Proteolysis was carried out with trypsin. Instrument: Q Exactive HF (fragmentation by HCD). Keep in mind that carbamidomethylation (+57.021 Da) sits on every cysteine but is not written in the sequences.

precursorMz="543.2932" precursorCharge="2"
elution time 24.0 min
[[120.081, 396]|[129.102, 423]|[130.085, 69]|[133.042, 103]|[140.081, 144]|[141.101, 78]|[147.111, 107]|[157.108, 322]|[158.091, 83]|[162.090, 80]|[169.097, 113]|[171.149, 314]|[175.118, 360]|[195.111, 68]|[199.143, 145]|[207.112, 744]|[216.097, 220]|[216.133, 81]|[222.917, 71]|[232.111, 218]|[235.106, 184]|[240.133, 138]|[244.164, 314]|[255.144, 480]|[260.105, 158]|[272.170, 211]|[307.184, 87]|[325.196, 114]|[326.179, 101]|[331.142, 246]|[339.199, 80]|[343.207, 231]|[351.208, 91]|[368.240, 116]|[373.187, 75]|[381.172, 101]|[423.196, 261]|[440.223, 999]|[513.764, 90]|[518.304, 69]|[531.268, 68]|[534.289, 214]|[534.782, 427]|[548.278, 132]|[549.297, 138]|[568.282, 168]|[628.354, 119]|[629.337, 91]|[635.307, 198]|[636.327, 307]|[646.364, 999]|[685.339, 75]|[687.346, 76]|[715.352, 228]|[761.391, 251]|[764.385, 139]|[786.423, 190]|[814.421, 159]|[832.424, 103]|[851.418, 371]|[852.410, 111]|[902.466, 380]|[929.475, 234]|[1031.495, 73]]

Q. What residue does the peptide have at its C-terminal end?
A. Residue: arginine (R).

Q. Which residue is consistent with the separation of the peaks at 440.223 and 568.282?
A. Gap 128.059: glutamine (Q), residue mass 128.059.

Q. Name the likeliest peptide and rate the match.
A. RPAN[Deamidated]QFVPR (99%)

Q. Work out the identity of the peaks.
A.
175.118: y1
272.170: y2
518.304: y4
646.364: y5
761.391: y6
832.424: y7
929.475: y8
325.196: b3
440.223: b4
568.282: b5
715.352: b6
814.421: b7
157.108: y1-H2O
158.091: y1-NH3
255.144: y2-NH3
629.337: y5-NH3
307.184: b3-H2O
423.196: b4-NH3
786.423: a7
534.289: prec-H2O 2+
534.782: prec-NH3 2+
141.101: int(PA-CO)
169.097: int(PA)
120.081: immonium F

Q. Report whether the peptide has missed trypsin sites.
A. None were missed.

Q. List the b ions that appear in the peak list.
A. b3, b4, b5, b6 and b7.

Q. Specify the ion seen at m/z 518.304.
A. The identity of the m/z 518.304 peak is y4: the last 4 residues (FVPR), charge 1+.

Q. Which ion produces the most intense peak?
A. The peak at m/z 440.223 is assigned to b4, which represents the first 4 residues (RPAN), charge 1+.